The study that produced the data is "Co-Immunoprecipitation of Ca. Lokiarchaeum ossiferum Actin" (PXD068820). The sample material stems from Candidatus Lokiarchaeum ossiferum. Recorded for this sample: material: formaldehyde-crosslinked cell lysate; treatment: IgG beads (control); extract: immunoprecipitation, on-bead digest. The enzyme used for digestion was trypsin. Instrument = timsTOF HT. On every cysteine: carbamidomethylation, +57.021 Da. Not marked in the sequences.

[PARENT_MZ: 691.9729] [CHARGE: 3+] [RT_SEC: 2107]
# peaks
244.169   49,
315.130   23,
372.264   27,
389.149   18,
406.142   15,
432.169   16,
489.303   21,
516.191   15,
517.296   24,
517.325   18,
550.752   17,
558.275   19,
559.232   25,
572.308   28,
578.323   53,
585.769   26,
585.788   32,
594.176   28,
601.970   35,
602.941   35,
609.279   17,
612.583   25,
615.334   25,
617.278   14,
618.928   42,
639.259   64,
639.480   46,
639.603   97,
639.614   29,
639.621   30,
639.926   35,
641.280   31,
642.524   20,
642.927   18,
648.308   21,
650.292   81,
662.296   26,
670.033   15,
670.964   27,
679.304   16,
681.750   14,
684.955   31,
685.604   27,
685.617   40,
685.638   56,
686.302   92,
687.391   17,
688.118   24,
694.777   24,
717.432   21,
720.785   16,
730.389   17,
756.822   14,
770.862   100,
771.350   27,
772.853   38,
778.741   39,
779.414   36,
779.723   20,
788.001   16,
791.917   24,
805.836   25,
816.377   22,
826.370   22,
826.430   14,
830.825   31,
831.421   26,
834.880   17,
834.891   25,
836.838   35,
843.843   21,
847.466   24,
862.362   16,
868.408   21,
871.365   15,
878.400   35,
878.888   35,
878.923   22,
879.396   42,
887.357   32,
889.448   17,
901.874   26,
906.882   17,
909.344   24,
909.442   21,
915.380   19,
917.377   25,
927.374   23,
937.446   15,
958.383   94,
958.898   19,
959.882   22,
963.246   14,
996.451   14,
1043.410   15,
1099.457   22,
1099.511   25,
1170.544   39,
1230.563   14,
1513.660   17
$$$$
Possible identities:
- TGCSQCPIACDHLCGIPK (90%)
PTMs: only the fixed ones
Molecular formula: C83H136N26O28S4
Monoisotopic mass: 2072.8900 Da
Precursor mass error: +3.3 ppm
Bonds covered: 8 of 17
From protein: Tungsten-containing aldehyde ferredoxin oxidoreductase (NEF87_000184, A0ABY6HK49)
Organism: Candidatus Lokiarchaeum
Measured neutral mass: 2072.897 Da
Residues whose order the peaks leave open: T1-C3, C6-I8, C10-H12, L13-C14, G15-I16, P17-K18
What each peak is: 244.17 = y2, 687.39 = y6, 1099.51 = y9, 1170.54 = y10, 770.86 = y13 2+, 834.89 = y14 2+, 878.40 = y15 2+, 406.14 = b4, 830.83 = b14 2+, 826.37 = y14-NH3 2+, 516.19 = b5-H2O, 958.38 = b9-NH3, 906.88 = b16-H2O 2+, 686.30 = prec-NH3 3+